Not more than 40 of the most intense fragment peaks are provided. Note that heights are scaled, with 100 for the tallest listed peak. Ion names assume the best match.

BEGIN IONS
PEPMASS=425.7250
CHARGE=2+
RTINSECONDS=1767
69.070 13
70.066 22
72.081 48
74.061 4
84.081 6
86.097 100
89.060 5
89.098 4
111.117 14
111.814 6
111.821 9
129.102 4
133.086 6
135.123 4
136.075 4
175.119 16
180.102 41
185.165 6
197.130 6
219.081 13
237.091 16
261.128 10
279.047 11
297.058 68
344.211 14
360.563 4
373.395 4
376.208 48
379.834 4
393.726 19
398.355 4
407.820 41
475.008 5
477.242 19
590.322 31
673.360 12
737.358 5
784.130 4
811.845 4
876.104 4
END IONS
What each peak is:
mz,ion
175.119,y1 +R
477.242,y4 +SNT
590.322,y5 +I
737.358,y6 +M(+15.99)
261.128,b2 +LM(+15.99)
673.360,y6-CH4SO
197.130,b2-CH4SO
393.726,parent-CH4SO++
74.061,Imm-T
86.097,Imm-L/I
Sequence: LM(+15.99)ISNTR, 98%
Elemental formula: C34H63N11O12S; Calculated monoisotopic mass: 849.4378 Da; Precursor error: -2.8 ppm; Explained intensity: 34%; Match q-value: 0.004; Precursor neutral mass: 849.435 Da; Residues whose order the peaks leave open: S4-T6

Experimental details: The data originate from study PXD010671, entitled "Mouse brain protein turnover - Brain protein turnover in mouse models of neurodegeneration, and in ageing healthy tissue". Organism: Mus musculus. Sample conditions: medium: heavy lysine (13C6-lysine) diet. The proteins underwent trypsin digestion. Instrument: Q Exactive (fragmentation by HCD).